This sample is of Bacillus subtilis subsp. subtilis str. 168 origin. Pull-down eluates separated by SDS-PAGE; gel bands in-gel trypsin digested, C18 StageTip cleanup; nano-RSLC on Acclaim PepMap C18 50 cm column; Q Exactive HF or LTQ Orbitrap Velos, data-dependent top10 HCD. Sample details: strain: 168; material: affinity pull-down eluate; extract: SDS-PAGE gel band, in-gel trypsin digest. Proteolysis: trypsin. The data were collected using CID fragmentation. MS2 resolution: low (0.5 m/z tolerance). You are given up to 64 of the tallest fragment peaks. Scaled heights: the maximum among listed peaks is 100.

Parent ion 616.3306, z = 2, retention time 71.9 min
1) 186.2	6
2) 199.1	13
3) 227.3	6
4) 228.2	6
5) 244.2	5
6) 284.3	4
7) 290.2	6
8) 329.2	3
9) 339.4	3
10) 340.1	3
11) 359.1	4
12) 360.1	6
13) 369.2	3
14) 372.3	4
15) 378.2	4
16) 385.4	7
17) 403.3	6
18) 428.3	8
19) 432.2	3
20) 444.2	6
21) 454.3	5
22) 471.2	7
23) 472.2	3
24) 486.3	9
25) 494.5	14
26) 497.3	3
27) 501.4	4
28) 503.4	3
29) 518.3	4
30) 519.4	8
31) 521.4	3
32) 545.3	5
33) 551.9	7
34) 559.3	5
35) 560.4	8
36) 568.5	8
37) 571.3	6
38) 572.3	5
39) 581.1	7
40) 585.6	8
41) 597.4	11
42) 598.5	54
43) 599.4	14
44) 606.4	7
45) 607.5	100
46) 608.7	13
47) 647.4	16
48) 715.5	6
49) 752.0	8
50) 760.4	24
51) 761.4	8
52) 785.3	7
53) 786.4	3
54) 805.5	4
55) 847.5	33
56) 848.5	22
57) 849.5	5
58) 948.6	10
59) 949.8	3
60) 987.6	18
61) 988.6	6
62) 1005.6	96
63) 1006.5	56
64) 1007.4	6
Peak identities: y2 +DR (290.2) | y3 +L (403.3) | y4 +D (518.3) | y5 +E (647.4) | y6 +L (760.4) | y7 +S (847.5) | y8 +T (948.6) | y9 +G (1005.6) | b2 +IL (227.3) | b3 +G (284.3) | b4 +T (385.4) | y4-NH3 (501.4) | y9-H2O (987.6) | y9-H2O 2+ (494.5) | b5-H2O (454.3) | b6-NH3 (568.5) | a2 (199.1) | precursor-H2O 2+ (607.5) | y6 13C (761.4) | y7 13C (848.5) | y9 13C (1006.5)
Candidate: ILGTSLEDLDR
How sure: 0.99
Modifications: none | Calculated monoisotopic mass: 1230.6456 Da | Mass error: +0.9 ppm | Bonds covered: 8 of 10 | Protein: Carbamoyl phosphate synthase pyrimidine-specific large chain (pyrAB, P25994) | Location: 653-663 | Taxon: Bacillus subtilis | Measured neutral mass: 1230.647 Da | Order not shown by the fragments: D10-R11